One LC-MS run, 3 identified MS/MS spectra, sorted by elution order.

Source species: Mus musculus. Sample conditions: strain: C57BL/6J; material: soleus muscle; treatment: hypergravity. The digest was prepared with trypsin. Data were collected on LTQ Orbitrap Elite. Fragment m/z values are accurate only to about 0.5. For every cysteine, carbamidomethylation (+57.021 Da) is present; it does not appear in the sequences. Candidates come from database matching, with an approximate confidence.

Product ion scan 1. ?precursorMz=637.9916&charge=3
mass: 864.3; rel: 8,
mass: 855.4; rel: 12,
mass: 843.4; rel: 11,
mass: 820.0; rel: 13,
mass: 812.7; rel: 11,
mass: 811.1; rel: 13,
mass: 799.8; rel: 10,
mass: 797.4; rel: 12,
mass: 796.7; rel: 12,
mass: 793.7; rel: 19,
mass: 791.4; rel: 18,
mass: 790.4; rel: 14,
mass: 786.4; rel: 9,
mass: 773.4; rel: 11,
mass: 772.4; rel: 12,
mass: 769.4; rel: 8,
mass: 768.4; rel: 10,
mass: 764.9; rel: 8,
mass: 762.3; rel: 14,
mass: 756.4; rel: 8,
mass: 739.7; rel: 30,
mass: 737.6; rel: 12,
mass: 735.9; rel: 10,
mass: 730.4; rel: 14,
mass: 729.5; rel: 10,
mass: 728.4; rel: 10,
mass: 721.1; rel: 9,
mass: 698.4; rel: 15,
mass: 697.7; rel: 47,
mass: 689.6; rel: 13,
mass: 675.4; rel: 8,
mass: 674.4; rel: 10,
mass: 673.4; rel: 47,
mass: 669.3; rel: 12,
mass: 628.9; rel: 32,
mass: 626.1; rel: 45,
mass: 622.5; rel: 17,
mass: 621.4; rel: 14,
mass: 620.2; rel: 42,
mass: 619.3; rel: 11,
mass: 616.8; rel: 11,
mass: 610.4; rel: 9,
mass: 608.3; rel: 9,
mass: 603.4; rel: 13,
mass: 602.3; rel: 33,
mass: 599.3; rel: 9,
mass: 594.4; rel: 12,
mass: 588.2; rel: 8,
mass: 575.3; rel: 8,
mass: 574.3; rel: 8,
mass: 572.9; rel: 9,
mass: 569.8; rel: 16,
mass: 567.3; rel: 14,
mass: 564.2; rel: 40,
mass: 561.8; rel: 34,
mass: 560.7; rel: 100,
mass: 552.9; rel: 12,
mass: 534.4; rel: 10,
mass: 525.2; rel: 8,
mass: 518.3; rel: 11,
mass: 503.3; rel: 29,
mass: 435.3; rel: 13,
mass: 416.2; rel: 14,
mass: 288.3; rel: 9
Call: VSSPFGPQEQSAYVFIR
Probability correct: 90%
PTMs: none | Chemical formula: C88H130N22O26 | Calculated monoisotopic mass: 1910.9527 Da | Cleavages seen: 9 of 16 | Source protein: Myomesin-3 (Myom3, A2ABU4) | Order not shown by the fragments: V1-S3, P4-F5, P7-Q10, I16-R17
Assigned peaks:
mass: 864.3; rel: 8; assignment: ?,
mass: 855.4; rel: 12; assignment: y7,
mass: 843.4; rel: 11; assignment: ?,
mass: 820.0; rel: 13; assignment: y14^2,
mass: 812.7; rel: 11; assignment: ?,
mass: 811.1; rel: 13; assignment: ?,
mass: 799.8; rel: 10; assignment: ?,
mass: 797.4; rel: 12; assignment: ?,
mass: 796.7; rel: 12; assignment: ?,
mass: 793.7; rel: 19; assignment: ?,
mass: 791.4; rel: 18; assignment: ?,
mass: 790.4; rel: 14; assignment: ?,
mass: 786.4; rel: 9; assignment: ?,
mass: 773.4; rel: 11; assignment: ?,
mass: 772.4; rel: 12; assignment: ?,
mass: 769.4; rel: 8; assignment: ?,
mass: 768.4; rel: 10; assignment: y6,
mass: 764.9; rel: 8; assignment: ?,
mass: 762.3; rel: 14; assignment: ?,
mass: 756.4; rel: 8; assignment: ?,
mass: 739.7; rel: 30; assignment: b14^2,
mass: 737.6; rel: 12; assignment: ?,
mass: 735.9; rel: 10; assignment: ?,
mass: 730.4; rel: 14; assignment: ?,
mass: 729.5; rel: 10; assignment: ?,
mass: 728.4; rel: 10; assignment: ?,
mass: 721.1; rel: 9; assignment: ?,
mass: 698.4; rel: 15; assignment: ?,
mass: 697.7; rel: 47; assignment: y12^2 or y5,
mass: 689.6; rel: 13; assignment: ?,
mass: 675.4; rel: 8; assignment: ?,
mass: 674.4; rel: 10; assignment: ?,
mass: 673.4; rel: 47; assignment: ?,
mass: 669.3; rel: 12; assignment: y11^2,
mass: 628.9; rel: 32; assignment: ?,
mass: 626.1; rel: 45; assignment: ?,
mass: 622.5; rel: 17; assignment: ?,
mass: 621.4; rel: 14; assignment: ?,
mass: 620.2; rel: 42; assignment: ?,
mass: 619.3; rel: 11; assignment: ?,
mass: 616.8; rel: 11; assignment: ?,
mass: 610.4; rel: 9; assignment: ?,
mass: 608.3; rel: 9; assignment: b12^2,
mass: 603.4; rel: 13; assignment: ?,
mass: 602.3; rel: 33; assignment: ?,
mass: 599.3; rel: 9; assignment: ?,
mass: 594.4; rel: 12; assignment: ?,
mass: 588.2; rel: 8; assignment: ?,
mass: 575.3; rel: 8; assignment: b6,
mass: 574.3; rel: 8; assignment: ?,
mass: 572.9; rel: 9; assignment: b11^2,
mass: 569.8; rel: 16; assignment: ?,
mass: 567.3; rel: 14; assignment: ?,
mass: 564.2; rel: 40; assignment: ?,
mass: 561.8; rel: 34; assignment: ?,
mass: 560.7; rel: 100; assignment: ?,
mass: 552.9; rel: 12; assignment: ?,
mass: 534.4; rel: 10; assignment: y4,
mass: 525.2; rel: 8; assignment: ?,
mass: 518.3; rel: 11; assignment: b5,
mass: 503.3; rel: 29; assignment: ?,
mass: 435.3; rel: 13; assignment: y3,
mass: 416.2; rel: 14; assignment: ?,
mass: 288.3; rel: 9; assignment: y2

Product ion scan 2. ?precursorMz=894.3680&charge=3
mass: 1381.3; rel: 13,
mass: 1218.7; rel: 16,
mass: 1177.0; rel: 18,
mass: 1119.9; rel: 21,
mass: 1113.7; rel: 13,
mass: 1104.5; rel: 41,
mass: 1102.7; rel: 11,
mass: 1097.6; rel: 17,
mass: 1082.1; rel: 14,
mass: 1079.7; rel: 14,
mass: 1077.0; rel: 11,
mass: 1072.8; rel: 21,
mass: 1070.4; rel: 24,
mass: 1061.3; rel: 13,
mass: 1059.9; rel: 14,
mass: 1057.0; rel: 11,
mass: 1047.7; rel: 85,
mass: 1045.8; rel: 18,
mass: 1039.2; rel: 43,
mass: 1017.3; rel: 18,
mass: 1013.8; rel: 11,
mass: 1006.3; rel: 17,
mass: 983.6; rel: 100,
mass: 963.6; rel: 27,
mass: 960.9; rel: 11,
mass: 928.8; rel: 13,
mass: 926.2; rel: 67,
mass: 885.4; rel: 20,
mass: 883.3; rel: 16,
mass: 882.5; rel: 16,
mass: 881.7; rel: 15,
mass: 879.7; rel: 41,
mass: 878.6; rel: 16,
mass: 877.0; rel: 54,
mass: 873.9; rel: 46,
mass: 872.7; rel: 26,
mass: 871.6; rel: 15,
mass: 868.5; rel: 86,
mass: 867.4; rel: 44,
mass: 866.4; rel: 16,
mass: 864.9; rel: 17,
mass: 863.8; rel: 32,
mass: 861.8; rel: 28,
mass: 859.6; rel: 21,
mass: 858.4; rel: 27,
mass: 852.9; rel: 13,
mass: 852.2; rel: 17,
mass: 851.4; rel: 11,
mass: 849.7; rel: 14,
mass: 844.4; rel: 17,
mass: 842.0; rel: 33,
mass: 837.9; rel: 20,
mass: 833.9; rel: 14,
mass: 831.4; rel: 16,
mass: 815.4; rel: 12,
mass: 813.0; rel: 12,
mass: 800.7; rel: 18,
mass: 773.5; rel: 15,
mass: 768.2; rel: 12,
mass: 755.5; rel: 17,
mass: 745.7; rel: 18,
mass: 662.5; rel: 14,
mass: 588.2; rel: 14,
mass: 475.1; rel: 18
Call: [-17.0265]-QAYEIQDPEDWDVHDDFYCPR
Probability correct: 90%
PTMs: cyclisation to pyroglutamate on the N-terminus | Chemical formula: C119H157N29O41S | Calculated monoisotopic mass: 2680.0812 Da | Cleavages seen: 8 of 20 | Source protein: Keratocan (Kera, O35367) | Order not shown by the fragments: Q1-A2, Y3-E4, P8-E9, D12-R21
Assigned peaks:
mass: 1381.3; rel: 13; assignment: ?,
mass: 1218.7; rel: 16; assignment: ?,
mass: 1177.0; rel: 18; assignment: ?,
mass: 1119.9; rel: 21; assignment: ?,
mass: 1113.7; rel: 13; assignment: ?,
mass: 1104.5; rel: 41; assignment: ?,
mass: 1102.7; rel: 11; assignment: ?,
mass: 1097.6; rel: 17; assignment: ?,
mass: 1082.1; rel: 14; assignment: ?,
mass: 1079.7; rel: 14; assignment: ?,
mass: 1077.0; rel: 11; assignment: ?,
mass: 1072.8; rel: 21; assignment: ?,
mass: 1070.4; rel: 24; assignment: ?,
mass: 1061.3; rel: 13; assignment: ?,
mass: 1059.9; rel: 14; assignment: ?,
mass: 1057.0; rel: 11; assignment: ?,
mass: 1047.7; rel: 85; assignment: y16^2,
mass: 1045.8; rel: 18; assignment: ?,
mass: 1039.2; rel: 43; assignment: ?,
mass: 1017.3; rel: 18; assignment: ?,
mass: 1013.8; rel: 11; assignment: ?,
mass: 1006.3; rel: 17; assignment: ?,
mass: 983.6; rel: 100; assignment: y15^2,
mass: 963.6; rel: 27; assignment: ?,
mass: 960.9; rel: 11; assignment: ?,
mass: 928.8; rel: 13; assignment: ?,
mass: 926.2; rel: 67; assignment: y14^2,
mass: 885.4; rel: 20; assignment: ?,
mass: 883.3; rel: 16; assignment: ?,
mass: 882.5; rel: 16; assignment: ?,
mass: 881.7; rel: 15; assignment: ?,
mass: 879.7; rel: 41; assignment: ?,
mass: 878.6; rel: 16; assignment: ?,
mass: 877.0; rel: 54; assignment: ?,
mass: 873.9; rel: 46; assignment: ?,
mass: 872.7; rel: 26; assignment: ?,
mass: 871.6; rel: 15; assignment: ?,
mass: 868.5; rel: 86; assignment: y13-18^2,
mass: 867.4; rel: 44; assignment: ?,
mass: 866.4; rel: 16; assignment: ?,
mass: 864.9; rel: 17; assignment: ?,
mass: 863.8; rel: 32; assignment: ?,
mass: 861.8; rel: 28; assignment: ?,
mass: 859.6; rel: 21; assignment: ?,
mass: 858.4; rel: 27; assignment: ?,
mass: 852.9; rel: 13; assignment: ?,
mass: 852.2; rel: 17; assignment: ?,
mass: 851.4; rel: 11; assignment: ?,
mass: 849.7; rel: 14; assignment: ?,
mass: 844.4; rel: 17; assignment: ?,
mass: 842.0; rel: 33; assignment: ?,
mass: 837.9; rel: 20; assignment: ?,
mass: 833.9; rel: 14; assignment: y19^3,
mass: 831.4; rel: 16; assignment: b7,
mass: 815.4; rel: 12; assignment: ?,
mass: 813.0; rel: 12; assignment: y12^2,
mass: 800.7; rel: 18; assignment: ?,
mass: 773.5; rel: 15; assignment: ?,
mass: 768.2; rel: 12; assignment: ?,
mass: 755.5; rel: 17; assignment: y11^2,
mass: 745.7; rel: 18; assignment: ?,
mass: 662.5; rel: 14; assignment: y10^2,
mass: 588.2; rel: 14; assignment: b5,
mass: 475.1; rel: 18; assignment: b4

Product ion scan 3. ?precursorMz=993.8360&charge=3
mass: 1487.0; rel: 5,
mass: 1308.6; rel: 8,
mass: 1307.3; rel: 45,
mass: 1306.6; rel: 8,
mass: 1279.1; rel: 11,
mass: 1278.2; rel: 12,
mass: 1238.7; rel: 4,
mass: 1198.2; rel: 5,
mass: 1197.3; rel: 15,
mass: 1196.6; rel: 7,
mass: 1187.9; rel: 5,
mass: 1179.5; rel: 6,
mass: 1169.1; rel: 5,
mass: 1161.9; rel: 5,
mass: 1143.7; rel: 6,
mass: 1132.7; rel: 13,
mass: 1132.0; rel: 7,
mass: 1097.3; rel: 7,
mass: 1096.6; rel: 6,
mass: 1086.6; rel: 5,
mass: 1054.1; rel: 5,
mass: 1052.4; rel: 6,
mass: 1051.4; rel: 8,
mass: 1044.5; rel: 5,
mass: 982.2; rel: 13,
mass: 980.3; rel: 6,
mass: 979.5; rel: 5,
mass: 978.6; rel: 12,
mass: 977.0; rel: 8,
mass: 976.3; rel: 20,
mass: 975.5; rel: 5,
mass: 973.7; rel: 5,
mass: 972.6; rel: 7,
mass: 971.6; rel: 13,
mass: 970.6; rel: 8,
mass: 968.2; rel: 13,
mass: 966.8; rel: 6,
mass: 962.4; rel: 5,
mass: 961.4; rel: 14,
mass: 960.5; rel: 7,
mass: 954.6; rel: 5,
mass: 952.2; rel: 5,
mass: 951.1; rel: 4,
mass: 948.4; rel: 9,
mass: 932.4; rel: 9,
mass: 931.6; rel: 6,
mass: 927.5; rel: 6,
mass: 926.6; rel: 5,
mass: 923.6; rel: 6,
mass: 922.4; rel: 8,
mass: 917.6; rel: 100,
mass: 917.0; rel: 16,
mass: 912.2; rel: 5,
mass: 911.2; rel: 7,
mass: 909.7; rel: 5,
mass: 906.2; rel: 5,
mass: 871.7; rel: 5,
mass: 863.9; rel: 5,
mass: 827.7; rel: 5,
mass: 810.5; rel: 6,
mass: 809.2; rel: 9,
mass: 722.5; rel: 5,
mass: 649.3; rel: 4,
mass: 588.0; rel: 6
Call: TEHGYEASIAGSAIATLQKELSATSSTQK
Probability correct: 90%
PTMs: none | Chemical formula: C126H207N35O48 | Calculated monoisotopic mass: 2978.4833 Da | Cleavages seen: 12 of 28 | Source protein: Titin (Ttn, A2ASS6) | Order not shown by the fragments: T1-E2, S8-A10, S12-Q18, S22-K29
Assigned peaks:
mass: 1487.0; rel: 5; assignment: ?,
mass: 1308.6; rel: 8; assignment: ?,
mass: 1307.3; rel: 45; assignment: ?,
mass: 1306.6; rel: 8; assignment: y26^2,
mass: 1279.1; rel: 11; assignment: ?,
mass: 1278.2; rel: 12; assignment: y25^2,
mass: 1238.7; rel: 4; assignment: ?,
mass: 1198.2; rel: 5; assignment: ?,
mass: 1197.3; rel: 15; assignment: ?,
mass: 1196.6; rel: 7; assignment: y24^2,
mass: 1187.9; rel: 5; assignment: ?,
mass: 1179.5; rel: 6; assignment: y11,
mass: 1169.1; rel: 5; assignment: ?,
mass: 1161.9; rel: 5; assignment: ?,
mass: 1143.7; rel: 6; assignment: ?,
mass: 1132.7; rel: 13; assignment: ?,
mass: 1132.0; rel: 7; assignment: y23^2,
mass: 1097.3; rel: 7; assignment: ?,
mass: 1096.6; rel: 6; assignment: y22^2,
mass: 1086.6; rel: 5; assignment: ?,
mass: 1054.1; rel: 5; assignment: ?,
mass: 1052.4; rel: 6; assignment: y10 13C,
mass: 1051.4; rel: 8; assignment: y10,
mass: 1044.5; rel: 5; assignment: ?,
mass: 982.2; rel: 13; assignment: ?,
mass: 980.3; rel: 6; assignment: ?,
mass: 979.5; rel: 5; assignment: ?,
mass: 978.6; rel: 12; assignment: ?,
mass: 977.0; rel: 8; assignment: ?,
mass: 976.3; rel: 20; assignment: ?,
mass: 975.5; rel: 5; assignment: ?,
mass: 973.7; rel: 5; assignment: ?,
mass: 972.6; rel: 7; assignment: ?,
mass: 971.6; rel: 13; assignment: ?,
mass: 970.6; rel: 8; assignment: ?,
mass: 968.2; rel: 13; assignment: ?,
mass: 966.8; rel: 6; assignment: ?,
mass: 962.4; rel: 5; assignment: ?,
mass: 961.4; rel: 14; assignment: y19^2,
mass: 960.5; rel: 7; assignment: ?,
mass: 954.6; rel: 5; assignment: ?,
mass: 952.2; rel: 5; assignment: ?,
mass: 951.1; rel: 4; assignment: ?,
mass: 948.4; rel: 9; assignment: ?,
mass: 932.4; rel: 9; assignment: y18^2,
mass: 931.6; rel: 6; assignment: ?,
mass: 927.5; rel: 6; assignment: ?,
mass: 926.6; rel: 5; assignment: ?,
mass: 923.6; rel: 6; assignment: ?,
mass: 922.4; rel: 8; assignment: y9,
mass: 917.6; rel: 100; assignment: ?,
mass: 917.0; rel: 16; assignment: y27^3,
mass: 912.2; rel: 5; assignment: ?,
mass: 911.2; rel: 7; assignment: ?,
mass: 909.7; rel: 5; assignment: ?,
mass: 906.2; rel: 5; assignment: ?,
mass: 871.7; rel: 5; assignment: ?,
mass: 863.9; rel: 5; assignment: ?,
mass: 827.7; rel: 5; assignment: ?,
mass: 810.5; rel: 6; assignment: ?,
mass: 809.2; rel: 9; assignment: y8,
mass: 722.5; rel: 5; assignment: ?,
mass: 649.3; rel: 4; assignment: ?,
mass: 588.0; rel: 6; assignment: b5